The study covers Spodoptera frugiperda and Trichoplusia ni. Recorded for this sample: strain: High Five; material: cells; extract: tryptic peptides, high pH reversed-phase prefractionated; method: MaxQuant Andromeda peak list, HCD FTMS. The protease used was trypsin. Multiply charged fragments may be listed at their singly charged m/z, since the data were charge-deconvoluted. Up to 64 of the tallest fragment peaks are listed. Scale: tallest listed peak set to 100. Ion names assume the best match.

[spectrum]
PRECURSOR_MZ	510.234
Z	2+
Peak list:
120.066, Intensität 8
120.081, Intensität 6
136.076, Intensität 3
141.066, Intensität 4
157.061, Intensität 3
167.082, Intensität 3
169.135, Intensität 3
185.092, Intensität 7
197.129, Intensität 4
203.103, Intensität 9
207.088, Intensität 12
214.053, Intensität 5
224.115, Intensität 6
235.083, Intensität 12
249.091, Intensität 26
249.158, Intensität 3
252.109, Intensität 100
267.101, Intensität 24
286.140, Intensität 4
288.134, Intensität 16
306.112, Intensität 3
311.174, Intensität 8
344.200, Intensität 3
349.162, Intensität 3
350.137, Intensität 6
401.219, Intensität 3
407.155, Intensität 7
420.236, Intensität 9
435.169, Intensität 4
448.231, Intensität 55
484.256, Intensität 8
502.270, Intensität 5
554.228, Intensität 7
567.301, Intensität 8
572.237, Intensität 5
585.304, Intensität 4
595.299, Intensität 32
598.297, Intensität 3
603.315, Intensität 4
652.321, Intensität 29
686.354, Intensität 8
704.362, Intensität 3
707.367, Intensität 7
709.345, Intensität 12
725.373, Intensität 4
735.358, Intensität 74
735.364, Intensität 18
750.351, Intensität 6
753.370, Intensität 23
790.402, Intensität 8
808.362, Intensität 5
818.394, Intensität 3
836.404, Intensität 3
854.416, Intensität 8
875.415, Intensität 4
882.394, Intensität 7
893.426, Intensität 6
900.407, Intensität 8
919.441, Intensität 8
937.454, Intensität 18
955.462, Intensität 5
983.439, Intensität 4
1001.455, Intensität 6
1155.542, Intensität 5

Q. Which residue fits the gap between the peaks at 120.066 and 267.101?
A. Spacing 147.035 -> methionine (M) with oxidation, residue mass 147.035.

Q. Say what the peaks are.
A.
y1 +T	120.066
y2 +M(ox)	267.101
y5 +FGT	572.237
b2 +HN	252.109
b3 +P	349.162
b4 +V	448.231
b5 +F	595.299
b6 +G	652.321
b7 +T	753.370
b8 +M(ox)	900.407
y2-CH4SO	203.103
y2-H2O	249.091
y3-H2O	350.137
y5-H2O	554.228
y7-CH4SO	704.362
y7-H2O	750.351
b2-NH3	235.083
b7-H2O	735.358
b8-CH4SO	836.404
a2	224.115
a4	420.236
a5	567.301
a7	725.373
int(PV-CO)	169.135
int(PV)	197.129
int(GTM(ox))	306.112
int(NPV)	311.174
int(PVF)	344.200
int(PVFG)	401.219
int(PVFGT)	502.270
immonium F	120.081

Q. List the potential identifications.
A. HNPVFGTM(ox)T
Conf.: 0.99